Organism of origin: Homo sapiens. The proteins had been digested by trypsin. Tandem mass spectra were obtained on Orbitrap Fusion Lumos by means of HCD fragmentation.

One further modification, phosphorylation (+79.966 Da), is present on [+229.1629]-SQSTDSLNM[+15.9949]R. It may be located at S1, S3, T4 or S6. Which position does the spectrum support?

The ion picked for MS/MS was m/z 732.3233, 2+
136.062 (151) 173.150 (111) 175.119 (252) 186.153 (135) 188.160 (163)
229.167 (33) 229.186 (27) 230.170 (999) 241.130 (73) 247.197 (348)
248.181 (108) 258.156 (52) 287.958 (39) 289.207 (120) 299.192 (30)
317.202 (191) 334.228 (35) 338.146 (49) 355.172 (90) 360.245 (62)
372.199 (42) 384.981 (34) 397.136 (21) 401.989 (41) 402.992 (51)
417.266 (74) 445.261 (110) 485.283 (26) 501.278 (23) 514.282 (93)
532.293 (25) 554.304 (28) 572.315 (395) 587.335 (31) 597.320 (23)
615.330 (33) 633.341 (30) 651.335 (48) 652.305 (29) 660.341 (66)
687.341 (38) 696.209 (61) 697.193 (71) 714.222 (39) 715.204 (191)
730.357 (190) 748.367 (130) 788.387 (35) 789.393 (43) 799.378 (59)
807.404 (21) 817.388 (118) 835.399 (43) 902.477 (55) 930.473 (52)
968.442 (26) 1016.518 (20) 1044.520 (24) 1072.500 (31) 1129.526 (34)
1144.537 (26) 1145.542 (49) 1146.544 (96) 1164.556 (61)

The fragment evidence, b4 at 633.341 and b5 at 748.367, agrees with S6 but not with T4. The signal assigned to b3 at 532.293, b4 at 633.341 and b5 at 748.367 is compatible with S6 and not with S3. The fragment evidence, b1 at 317.202, b2 at 445.261 and b5 at 748.367, agrees with S6 but not with S1. The modification is assigned to S6: [+229.1629]-SQSTDS[+79.9663]LNM[+15.9949]R.

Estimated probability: 98%
Matched peaks: y1 = 175.12; b1 = 317.20; b2 = 445.26; b3 = 532.29; b4 = 633.34; b5 = 748.37; y2-CH4SO = 258.16; y3-CH4SO = 372.20; y4-CH4SO = 485.28; b3-H2O = 514.28; b4-H2O = 615.33; b5-H2O = 730.36; b6-H3PO4 = 817.39; b7-H3PO4 = 930.47; b8-H3PO4 = 1044.52; a1 = 289.21; a2 = 417.27; whole tag = 230.17